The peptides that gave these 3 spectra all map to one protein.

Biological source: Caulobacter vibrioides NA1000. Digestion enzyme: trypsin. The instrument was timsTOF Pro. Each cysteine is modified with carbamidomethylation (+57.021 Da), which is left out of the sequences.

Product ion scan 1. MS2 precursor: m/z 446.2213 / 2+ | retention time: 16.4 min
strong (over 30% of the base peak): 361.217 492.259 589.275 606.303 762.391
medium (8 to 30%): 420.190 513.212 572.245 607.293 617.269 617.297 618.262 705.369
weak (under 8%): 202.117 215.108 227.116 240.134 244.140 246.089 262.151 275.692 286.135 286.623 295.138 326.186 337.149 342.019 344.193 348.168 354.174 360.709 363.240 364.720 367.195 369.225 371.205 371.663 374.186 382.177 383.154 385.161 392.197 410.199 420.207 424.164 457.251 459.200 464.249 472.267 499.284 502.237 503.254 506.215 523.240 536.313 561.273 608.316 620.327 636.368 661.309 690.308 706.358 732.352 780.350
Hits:
1) EGVNMVSR: 0.99
Marked peaks: y5 = 606.303 | y4 = 492.259 | y3 = 361.217 | y5-NH3 = 589.275 | y7 = 762.391 | b5-H2O = 513.212 | y6 = 705.369 | b3 = 286.135 | int. NM = 246.089 | y2 = 262.151 | y3-NH3 = 344.193 | b4-NH3 = 383.154 | y5-NH3 2+ = 295.138 | b4-H2O = 382.177 | y2-H2O = 244.140

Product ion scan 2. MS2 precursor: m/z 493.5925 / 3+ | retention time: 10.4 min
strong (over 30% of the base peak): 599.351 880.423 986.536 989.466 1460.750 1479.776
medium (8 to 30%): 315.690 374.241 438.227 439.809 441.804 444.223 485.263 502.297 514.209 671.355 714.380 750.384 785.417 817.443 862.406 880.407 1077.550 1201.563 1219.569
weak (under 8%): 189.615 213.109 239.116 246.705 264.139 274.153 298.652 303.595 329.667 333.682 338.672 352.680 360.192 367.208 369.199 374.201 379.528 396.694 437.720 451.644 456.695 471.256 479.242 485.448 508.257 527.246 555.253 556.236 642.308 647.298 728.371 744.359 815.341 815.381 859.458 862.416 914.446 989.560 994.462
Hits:
1) HTKPTQ[+0.9840]ADPQGGIK: 0.98
Marked peaks: y6 = 599.351 | b8 = 880.423 | y7 = 714.380 | y8 = 785.417 | b8-H2O = 862.406 | y13 2+ = 671.355 | y4 = 374.241 | y5 = 502.297 | b12-H2O = 1201.563 | b12 = 1219.569 | b5-H2O 2+ = 274.153 | b3 = 367.208 | b6-H2O 2+ = 338.672 | b2 = 239.116 | y10 2+ = 508.257

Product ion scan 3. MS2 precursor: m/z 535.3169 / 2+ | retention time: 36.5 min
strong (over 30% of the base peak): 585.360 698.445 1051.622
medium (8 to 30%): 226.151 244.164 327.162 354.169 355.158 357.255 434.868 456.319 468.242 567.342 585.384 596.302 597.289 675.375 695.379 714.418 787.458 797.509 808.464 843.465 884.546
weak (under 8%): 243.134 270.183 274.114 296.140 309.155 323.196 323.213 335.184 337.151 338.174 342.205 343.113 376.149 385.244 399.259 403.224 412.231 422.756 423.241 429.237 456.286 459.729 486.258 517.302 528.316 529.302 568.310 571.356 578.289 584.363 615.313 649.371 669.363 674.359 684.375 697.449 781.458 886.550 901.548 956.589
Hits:
1) QGSVLQ[+0.9840]VLPK: 0.99
Marked peaks: y6 = 698.445 | y5 = 585.360 | b6-H2O = 596.302 | y2 = 244.164 | b7-H2O = 695.379 | y3 = 357.255 | b8-H2O = 808.464 | y4 = 456.319 | y8 = 884.546 | b4-NH3 = 355.158 | y7 = 797.509 | b5-NH3 = 468.242 | b6-NH3 = 597.289 | y7 2+ = 399.259 | int. SVLQ[+0.9840] = 429.237 | int. VLQ[+0.9840] = 342.205

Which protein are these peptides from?
Large ribosomal subunit protein uL24 (rplX, B8H4E5).

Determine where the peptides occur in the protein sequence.
QGSVLQVLPK (22-31), EGVNMVSR (38-45), HTKPTQADPQGGIK (46-59).

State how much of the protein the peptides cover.
Coverage 31% (32/104 residues).